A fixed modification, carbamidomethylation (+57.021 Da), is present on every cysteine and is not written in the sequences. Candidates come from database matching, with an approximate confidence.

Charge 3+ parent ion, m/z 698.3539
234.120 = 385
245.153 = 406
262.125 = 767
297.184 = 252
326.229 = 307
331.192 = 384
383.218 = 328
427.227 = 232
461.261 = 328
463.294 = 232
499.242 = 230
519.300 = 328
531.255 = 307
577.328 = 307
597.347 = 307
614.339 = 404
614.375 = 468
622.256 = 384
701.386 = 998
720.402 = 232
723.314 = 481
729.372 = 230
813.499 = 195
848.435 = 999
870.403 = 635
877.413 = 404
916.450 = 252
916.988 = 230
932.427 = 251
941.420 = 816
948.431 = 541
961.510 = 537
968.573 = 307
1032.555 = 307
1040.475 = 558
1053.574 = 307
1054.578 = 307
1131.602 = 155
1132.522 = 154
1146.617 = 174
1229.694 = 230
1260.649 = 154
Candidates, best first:
1. NFASDGGLWLAIM(+15.99)SPAALSR (prob. 90%)
PTMs: oxidation on M13
Precursor mass error: -0.6 ppm
Bonds covered: 5 of 19
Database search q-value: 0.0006
Observed mass: 2092.040 Da
Stretches of unproven order: N1-W9, S14-R20
Assignments: a2 234.120 | y6-NH3 597.347 | y7 701.386 | y8 848.435 | b9 948.431 | y9 961.510 | y10 1032.555 | b11 1132.522

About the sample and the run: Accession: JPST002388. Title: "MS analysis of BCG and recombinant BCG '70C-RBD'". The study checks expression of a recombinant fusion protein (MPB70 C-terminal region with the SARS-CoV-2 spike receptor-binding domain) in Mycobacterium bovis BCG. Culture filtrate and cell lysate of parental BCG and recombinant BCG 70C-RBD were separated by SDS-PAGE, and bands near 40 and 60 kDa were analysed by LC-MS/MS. The sample: organism: Mycobacterium bovis BCG; medium: Sauton medium; extract: SDS-PAGE gel band, in-gel trypsin digest. Protein cleavage by trypsin. Source instrument: TripleTOF 5600.